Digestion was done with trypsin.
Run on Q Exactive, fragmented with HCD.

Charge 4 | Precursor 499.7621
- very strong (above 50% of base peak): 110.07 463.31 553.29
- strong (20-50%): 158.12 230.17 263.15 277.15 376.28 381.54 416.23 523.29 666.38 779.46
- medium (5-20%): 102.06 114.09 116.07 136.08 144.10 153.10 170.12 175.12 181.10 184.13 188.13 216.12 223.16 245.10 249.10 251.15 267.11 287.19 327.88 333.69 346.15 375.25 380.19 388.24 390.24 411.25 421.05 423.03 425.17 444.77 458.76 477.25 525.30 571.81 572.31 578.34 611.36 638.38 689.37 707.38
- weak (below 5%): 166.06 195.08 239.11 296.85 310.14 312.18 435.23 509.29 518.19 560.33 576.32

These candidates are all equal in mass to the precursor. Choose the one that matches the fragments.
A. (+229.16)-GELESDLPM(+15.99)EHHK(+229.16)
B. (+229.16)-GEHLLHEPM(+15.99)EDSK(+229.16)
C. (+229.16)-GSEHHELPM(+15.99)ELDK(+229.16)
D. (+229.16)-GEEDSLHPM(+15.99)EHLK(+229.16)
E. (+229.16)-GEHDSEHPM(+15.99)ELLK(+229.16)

Option B: (+229.16)-GEHLLHEPM(+15.99)EDSK(+229.16).

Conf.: 99%
Matched peaks: 102.06 is imm E, 110.07 is imm H, 223.16 is y2-H2O^2, 230.17 is cleaved tag, 239.11 is EH-CO internal, 245.10 is PM(+15.99) internal, 249.10 is EH-H2O internal, 251.15 is HL internal, 267.11 is EH internal, 277.15 is b3^2, 287.19 is b1, 333.69 is b4^2, 376.28 is y1, 380.19 is EHL internal, 381.54 is b8^3, 388.24 is a2, 390.24 is b5^2, 416.23 is b2, 458.76 is b6^2, 463.31 is y2, 477.25 is LHEP internal, 523.29 is b7^2, 525.30 is a3, 553.29 is b3, 560.33 is y3-H2O, 571.81 is b8^2, 572.31 is b8^2 isotope, 578.34 is y3, 638.38 is a4, 666.38 is b4, 689.37 is y4-H2O, 707.38 is y4, 779.46 is b5